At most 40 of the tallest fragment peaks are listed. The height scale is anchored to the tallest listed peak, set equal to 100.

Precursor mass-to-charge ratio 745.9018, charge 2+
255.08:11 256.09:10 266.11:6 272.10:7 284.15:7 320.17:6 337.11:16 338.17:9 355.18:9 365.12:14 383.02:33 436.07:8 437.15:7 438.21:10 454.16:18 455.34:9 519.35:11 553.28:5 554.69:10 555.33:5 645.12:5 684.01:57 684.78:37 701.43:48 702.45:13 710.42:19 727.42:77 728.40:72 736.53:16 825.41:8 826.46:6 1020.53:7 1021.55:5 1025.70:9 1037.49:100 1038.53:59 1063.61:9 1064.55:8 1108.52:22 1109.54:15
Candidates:
* [+26.0157]-IGSVAPDTINNHVK - doubtful
Neutral mass: 1489.789 Da
Fragment assignments: b3-H2O at 266.11; b3 at 284.15; a4 at 355.18; b4-H2O or y3-H2O at 365.12; y3 or b4 at 383.02; b5-H2O at 436.07; b5 at 454.16; y9²⁺ at 519.35; y10²⁺ at 554.69; y7 at 825.41; y9-NH3 at 1020.53; y9-NH3 iso1 at 1021.55; y9 at 1037.49; y9 iso1 at 1038.53; y10 or b11 at 1108.52

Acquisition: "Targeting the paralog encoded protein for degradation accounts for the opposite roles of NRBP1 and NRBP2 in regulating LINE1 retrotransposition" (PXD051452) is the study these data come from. The biological material was derived from Homo sapiens. The peptides come from proteins digested with trypsin. Expect fragment mass errors of up to 0.5 m/z.